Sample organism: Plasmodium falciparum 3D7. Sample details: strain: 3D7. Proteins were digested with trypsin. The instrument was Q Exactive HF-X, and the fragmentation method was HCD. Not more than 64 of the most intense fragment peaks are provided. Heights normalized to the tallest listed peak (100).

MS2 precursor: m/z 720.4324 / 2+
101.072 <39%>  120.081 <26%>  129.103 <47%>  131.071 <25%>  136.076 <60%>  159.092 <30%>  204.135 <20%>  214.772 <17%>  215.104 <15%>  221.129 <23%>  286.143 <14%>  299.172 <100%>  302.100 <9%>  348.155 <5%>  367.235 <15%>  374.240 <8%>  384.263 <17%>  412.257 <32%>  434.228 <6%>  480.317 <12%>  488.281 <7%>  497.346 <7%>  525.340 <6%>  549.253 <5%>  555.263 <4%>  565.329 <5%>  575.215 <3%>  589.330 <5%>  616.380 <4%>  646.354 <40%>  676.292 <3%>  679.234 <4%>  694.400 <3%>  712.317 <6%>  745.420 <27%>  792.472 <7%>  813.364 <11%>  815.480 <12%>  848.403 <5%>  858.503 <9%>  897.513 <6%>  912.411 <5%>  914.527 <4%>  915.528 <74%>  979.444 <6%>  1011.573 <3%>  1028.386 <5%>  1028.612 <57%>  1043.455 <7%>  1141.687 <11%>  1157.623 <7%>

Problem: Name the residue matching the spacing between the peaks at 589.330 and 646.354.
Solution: Between the peaks lies a gap of 57.024, matching glycine (G), for which the residue mass is 57.021.

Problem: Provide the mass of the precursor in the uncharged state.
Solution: 1438.850 Da; that is (m/z − 1.00728) times 2.

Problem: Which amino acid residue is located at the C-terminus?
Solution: That is lysine (K).

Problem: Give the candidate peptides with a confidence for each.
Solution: LGQILGLVGTNGIGK (99%)

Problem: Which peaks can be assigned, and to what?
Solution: imm(Q) 101.07 | y(1)-H2O 129.10 | y(2) 204.14 | b(3) 299.17 | y(4) 374.24 | a(4) 384.26 | b(4) 412.26 | y(5) 488.28 | a(5) 497.35 | b(5) 525.34 | b(6)-NH3 565.33 | y(6) 589.33 | y(7) 646.35 | y(8) 745.42 | y(9) 858.50 | y(10)-H2O 897.51 | y(10) 915.53 | y(11) 1028.61 | y(12) 1141.69

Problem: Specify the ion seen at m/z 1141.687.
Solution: That peak, m/z 1141.687, is y(12): the last 12 residues (ILGLVGTNGIGK), charge 1+.

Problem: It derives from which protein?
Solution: ABC transporter E family member 1, putative (PF3D7_1368200, Q8I6Z4), residues 116 to 130.